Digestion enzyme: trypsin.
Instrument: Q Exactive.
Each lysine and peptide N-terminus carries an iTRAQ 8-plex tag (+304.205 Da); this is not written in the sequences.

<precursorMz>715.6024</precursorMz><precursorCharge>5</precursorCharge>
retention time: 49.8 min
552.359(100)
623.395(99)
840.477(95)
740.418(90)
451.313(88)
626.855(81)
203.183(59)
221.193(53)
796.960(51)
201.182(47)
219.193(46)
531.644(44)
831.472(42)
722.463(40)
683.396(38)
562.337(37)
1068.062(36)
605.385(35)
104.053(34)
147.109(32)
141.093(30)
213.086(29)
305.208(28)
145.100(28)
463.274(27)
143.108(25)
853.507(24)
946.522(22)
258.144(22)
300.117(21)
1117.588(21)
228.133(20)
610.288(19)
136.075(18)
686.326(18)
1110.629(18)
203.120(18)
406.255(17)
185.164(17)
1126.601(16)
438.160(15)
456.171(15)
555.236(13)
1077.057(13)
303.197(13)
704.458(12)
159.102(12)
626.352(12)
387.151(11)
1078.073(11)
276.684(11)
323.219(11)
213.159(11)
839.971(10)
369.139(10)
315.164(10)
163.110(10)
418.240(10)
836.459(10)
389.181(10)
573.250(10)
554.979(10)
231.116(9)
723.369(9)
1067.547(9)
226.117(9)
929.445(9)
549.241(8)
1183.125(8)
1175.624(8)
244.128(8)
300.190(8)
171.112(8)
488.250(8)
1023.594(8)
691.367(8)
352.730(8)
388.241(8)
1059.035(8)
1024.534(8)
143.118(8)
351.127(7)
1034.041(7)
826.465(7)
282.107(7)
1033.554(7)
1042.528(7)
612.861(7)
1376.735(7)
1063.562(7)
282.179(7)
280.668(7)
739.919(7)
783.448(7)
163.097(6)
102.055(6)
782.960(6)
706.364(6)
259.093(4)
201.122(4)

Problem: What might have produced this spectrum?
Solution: TGPMKEINLSPDSSSVIVSGLMVATK
Assignment confidence: almost certain, 99%

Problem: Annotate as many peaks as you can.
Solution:
* 451.31 = y1
* 552.36 = y2
* 276.68 = y2 2+
* 623.40 = y3
* 722.46 = y4
* 853.51 = y5
* 1023.59 = y7
* 1110.63 = y8
* 406.26 = b1
* 463.27 = b2
* 691.37 = b4
* 562.34 = b5 2+
* 626.86 = b6 2+
* 683.40 = b7 2+
* 740.42 = b8 2+
* 796.96 = b9 2+
* 840.48 = b10 2+
* 946.52 = b12 2+
* 1033.55 = b14 2+
* 1077.06 = b15 2+
* 1126.60 = b16 2+
* 1183.13 = b17 2+
* 605.39 = y3-H2O
* 303.20 = y3-H2O 2+
* 704.46 = y4-H2O
* 352.73 = y4-H2O 2+
* 831.47 = b10-H2O 2+
* 1024.53 = b14-H2O 2+
* 1068.06 = b15-H2O 2+
* 1117.59 = b16-H2O 2+
* 143.12 = internal GL-CO
* 171.11 = internal GL
* 185.16 = internal VI-CO
* 201.12 = internal LS
* 213.09 = internal PD
* 213.16 = internal VI
* 226.12 = internal VSG-H2O
* 228.13 = internal IN
* 244.13 = internal VSG
* 258.14 = internal SGL
* 282.11 = internal SPD-H2O
* 282.18 = internal SVI-H2O
* 300.12 = internal SPD
* 300.19 = internal SVI
* 315.16 = internal NLS
* 389.18 = internal SGLM
* 102.06 = imm. E
* 104.05 = imm. M
* 305.21 = tag ion

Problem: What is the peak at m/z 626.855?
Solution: That peak, m/z 626.855, is b6 2+: the first 6 residues (TGPMKE), charge 2+.

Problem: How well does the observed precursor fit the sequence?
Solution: m/z calculated: 715.6058. Resulting error: -4.7 ppm.

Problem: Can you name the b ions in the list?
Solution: b1, b2, b4, b5, b6, b7, b8, b9, b10, b12, b14, b15, b16 and b17.

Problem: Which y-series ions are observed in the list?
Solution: y1, y2, y3, y4, y5, y7 and y8.